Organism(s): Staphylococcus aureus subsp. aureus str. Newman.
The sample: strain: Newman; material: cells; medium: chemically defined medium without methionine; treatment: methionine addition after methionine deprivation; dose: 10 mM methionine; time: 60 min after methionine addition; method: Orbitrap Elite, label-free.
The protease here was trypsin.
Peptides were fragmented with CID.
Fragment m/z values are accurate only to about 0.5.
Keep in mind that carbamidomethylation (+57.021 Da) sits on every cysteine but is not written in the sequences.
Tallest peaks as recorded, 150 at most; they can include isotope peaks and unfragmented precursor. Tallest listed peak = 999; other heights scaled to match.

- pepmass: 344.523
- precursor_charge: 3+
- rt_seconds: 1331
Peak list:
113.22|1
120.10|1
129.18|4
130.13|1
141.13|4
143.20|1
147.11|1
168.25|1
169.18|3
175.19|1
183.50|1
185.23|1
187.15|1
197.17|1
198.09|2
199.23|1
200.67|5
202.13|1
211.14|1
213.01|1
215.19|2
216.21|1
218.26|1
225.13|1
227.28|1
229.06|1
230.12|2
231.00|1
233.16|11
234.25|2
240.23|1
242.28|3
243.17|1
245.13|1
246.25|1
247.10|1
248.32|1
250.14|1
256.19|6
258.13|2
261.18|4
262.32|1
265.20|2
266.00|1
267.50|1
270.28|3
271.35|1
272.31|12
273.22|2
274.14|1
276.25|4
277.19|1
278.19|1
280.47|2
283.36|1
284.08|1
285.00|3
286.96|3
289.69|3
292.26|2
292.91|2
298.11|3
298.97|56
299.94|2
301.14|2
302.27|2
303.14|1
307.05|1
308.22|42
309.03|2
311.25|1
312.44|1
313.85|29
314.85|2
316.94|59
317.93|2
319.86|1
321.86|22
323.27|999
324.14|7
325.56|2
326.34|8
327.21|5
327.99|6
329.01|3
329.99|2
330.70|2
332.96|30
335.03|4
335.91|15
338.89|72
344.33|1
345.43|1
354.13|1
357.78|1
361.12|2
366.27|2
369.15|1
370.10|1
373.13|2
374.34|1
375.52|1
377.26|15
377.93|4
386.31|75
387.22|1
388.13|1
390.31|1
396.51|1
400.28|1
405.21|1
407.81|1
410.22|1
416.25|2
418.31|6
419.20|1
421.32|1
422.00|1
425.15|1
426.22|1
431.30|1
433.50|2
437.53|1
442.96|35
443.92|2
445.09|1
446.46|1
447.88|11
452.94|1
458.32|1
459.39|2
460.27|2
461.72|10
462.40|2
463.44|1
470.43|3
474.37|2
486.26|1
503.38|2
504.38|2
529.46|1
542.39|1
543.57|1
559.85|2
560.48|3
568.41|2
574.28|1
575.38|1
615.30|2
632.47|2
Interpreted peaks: b5^2 (316.94); y5^2 (321.86); y6^2 (386.31); y7^2 (442.96)
Best hit: M(ox)IEIEKPR
ID confidence: 0.90
Also possible: none
Modified residues: oxidation on M1
Calculated mass: 1030.5481 Da
Bond coverage: 4 of 7
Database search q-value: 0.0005
From protein: DNA-directed RNA polymerase subunit alpha (rpoA, A6QJ66)
Location: 1-8
Organism: Staphylococcus aureus